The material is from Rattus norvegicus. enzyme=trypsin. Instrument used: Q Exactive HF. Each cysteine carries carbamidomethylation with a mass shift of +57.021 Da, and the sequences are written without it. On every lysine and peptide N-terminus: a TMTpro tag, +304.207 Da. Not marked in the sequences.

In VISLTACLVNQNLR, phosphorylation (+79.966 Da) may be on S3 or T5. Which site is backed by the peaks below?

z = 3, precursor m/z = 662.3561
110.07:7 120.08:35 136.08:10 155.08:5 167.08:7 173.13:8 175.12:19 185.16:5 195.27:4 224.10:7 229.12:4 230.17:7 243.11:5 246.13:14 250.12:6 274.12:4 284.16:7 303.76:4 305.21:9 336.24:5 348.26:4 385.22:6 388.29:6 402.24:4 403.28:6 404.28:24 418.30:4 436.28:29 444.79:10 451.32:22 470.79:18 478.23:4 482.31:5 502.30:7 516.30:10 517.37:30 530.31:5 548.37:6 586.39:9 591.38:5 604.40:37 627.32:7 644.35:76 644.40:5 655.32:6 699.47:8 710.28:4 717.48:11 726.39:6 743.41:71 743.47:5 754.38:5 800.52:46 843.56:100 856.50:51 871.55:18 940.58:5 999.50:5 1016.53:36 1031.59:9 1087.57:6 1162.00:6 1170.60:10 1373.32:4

Supporting ion data: b3 at 604.40 and b4 at 717.48. Fit: T5, not S3. VISLT(+79.97)ACLVNQNLR, with T5 as the site.

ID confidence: almost certain
Explained peaks: 175.12 [y1], 402.24 [y3], 530.31 [y4], 644.35 [y5], 743.41 [y6], 856.50 [y7], 1016.53 [y8], 1087.57 [y9], 404.28 [b1], 517.37 [b2], 604.40 [b3], 717.48 [b4], 385.22 [y3-NH3], 627.32 [y5-NH3], 726.39 [y6-NH3], 999.50 [y8-NH3], 1170.60 [y10-H3PO4], 586.39 [b3-H2O], 699.47 [b4-H2O], 800.52 [b5-H3PO4], 871.55 [b6-H3PO4], 1031.59 [b7-H3PO4], 243.11 [int. NQ], 246.13 [int. CL-CO], 274.12 [int. CL], 305.21 [tag ion]